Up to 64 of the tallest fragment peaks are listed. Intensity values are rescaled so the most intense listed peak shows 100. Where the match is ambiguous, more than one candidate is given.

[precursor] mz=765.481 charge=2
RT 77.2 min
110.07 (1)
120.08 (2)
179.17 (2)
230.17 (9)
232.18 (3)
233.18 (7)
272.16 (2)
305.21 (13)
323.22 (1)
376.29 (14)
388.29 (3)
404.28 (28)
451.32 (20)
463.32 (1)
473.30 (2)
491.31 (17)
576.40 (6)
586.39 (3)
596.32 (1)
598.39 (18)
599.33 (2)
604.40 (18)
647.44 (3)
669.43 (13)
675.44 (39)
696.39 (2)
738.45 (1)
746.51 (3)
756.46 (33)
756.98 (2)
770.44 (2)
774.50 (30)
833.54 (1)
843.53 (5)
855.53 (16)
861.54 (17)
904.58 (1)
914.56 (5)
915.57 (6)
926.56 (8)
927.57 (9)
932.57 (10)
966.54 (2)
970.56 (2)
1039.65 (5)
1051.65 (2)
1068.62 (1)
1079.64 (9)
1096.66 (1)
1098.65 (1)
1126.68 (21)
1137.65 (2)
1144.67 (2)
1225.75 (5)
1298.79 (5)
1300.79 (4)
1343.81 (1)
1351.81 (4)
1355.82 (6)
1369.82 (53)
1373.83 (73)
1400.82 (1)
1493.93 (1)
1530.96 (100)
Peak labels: 675.44 -> b4+; 756.46 -> y4+; 774.50 -> b5+; 404.28 -> b1+; 1126.68 -> y8+; 451.32 -> y1+; 598.39 -> y2+; 604.40 -> b3+; 491.31 -> b2+; 861.54 -> b6+; 855.53 -> y5+; 376.29 -> a1+; 305.21 -> tag ion; 669.43 -> y3+; 932.57 -> b7+; 1079.64 -> b8+; 926.56 -> y6+; 915.57 -> b7-H2O+ iso1; 576.40 -> a3+; 1039.65 -> y7+; 914.56 -> b7-H2O+; 843.53 -> b6-H2O+; 586.39 -> b3-H2O+; 746.51 -> a5+; 647.44 -> a4+; 1051.65 -> a8+; 473.30 -> b2-H2O+; 272.16 -> int. SLA; 120.08 -> immonium F; 738.45 -> y4-H2O+; 463.32 -> a2+; 904.58 -> a7+; 833.54 -> a6+
Candidate peptides:
* [TMTpro]-VSLAVSAFK[TMTpro] - 99%
Modifications: a TMTpro tag on the N-terminus and a TMTpro tag on K9 | Cleavages seen: 8 of 8 | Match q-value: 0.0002 | Protein: PHD finger protein 24 (Phf24, A0A8I6GMB9) | Position in protein: 17-25 | Precursor neutral mass: 1528.947 Da | Order taken from the database: none

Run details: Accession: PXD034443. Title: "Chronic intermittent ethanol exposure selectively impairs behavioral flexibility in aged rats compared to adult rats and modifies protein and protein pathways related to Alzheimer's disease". The analysed material came from Rattus norvegicus. Experimental condition: material: hippocampus; time: aged (70 weeks old at start); tmt mix: ethanol gavage and water gavage rats; fraction: 22. Proteins were proteolysed with trypsin. Spectra were acquired on Q Exactive HF.